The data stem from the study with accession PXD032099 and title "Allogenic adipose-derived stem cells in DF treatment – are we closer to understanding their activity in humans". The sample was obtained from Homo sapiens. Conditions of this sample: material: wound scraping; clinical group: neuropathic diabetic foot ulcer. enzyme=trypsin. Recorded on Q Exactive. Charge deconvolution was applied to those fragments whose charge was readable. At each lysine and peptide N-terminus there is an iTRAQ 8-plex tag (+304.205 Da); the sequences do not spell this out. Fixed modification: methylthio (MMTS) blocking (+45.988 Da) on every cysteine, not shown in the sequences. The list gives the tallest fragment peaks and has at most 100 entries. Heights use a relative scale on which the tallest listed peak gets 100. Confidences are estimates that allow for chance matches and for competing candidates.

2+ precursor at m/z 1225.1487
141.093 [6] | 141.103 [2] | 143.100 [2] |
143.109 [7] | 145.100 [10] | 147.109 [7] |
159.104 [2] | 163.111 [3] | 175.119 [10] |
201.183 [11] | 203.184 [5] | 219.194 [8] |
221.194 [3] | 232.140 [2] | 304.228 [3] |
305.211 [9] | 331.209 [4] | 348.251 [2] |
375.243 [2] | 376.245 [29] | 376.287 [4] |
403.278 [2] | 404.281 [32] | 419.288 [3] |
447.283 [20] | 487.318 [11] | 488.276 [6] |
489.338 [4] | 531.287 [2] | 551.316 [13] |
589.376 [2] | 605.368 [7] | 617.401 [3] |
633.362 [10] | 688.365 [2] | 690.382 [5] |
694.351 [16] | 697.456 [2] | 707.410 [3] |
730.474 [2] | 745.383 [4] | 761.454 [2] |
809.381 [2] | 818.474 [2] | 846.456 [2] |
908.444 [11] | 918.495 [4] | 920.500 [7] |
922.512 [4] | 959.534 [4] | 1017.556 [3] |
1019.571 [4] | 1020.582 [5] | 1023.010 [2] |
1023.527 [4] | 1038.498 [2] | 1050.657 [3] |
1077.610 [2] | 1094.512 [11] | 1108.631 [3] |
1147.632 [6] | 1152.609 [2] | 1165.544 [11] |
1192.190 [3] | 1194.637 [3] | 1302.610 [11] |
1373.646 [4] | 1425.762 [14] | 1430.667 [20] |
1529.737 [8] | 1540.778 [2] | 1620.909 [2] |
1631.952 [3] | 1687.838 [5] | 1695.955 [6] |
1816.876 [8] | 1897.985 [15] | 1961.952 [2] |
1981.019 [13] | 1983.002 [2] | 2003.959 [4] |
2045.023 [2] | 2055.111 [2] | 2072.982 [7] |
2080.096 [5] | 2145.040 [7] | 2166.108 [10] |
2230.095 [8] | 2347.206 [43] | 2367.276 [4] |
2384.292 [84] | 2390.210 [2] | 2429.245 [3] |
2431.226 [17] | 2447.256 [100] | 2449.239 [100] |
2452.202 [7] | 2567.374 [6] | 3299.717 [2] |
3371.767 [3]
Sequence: VM(+15.99)PICLPSKDYAEVGR via the M+1 peak - 0.90
PTMs: oxidation on M2
Backbone bonds with an ion: 10 of 15
Organism: Homo sapiens
Interpreted peaks: 175.119 -> y1, 232.140 -> y2, 331.209 -> y3, 531.287 -> y5, 694.351 -> y6, 809.381 -> y7, 1425.762 -> y10, 1687.838 -> y12, 1897.985 -> y14, 2045.023 -> y15, 1023.010 -> y15 2+, 404.281 -> b1, 551.316 -> b2, 761.454 -> b4, 1023.527 -> b6, 1981.019 -> y15-CH4SO, 487.318 -> b2-CH4SO, 697.456 -> b4-CH4SO, 846.456 -> b5-CH4SO, 959.534 -> b6-CH4SO, 376.287 -> a1, 305.211 -> intact tag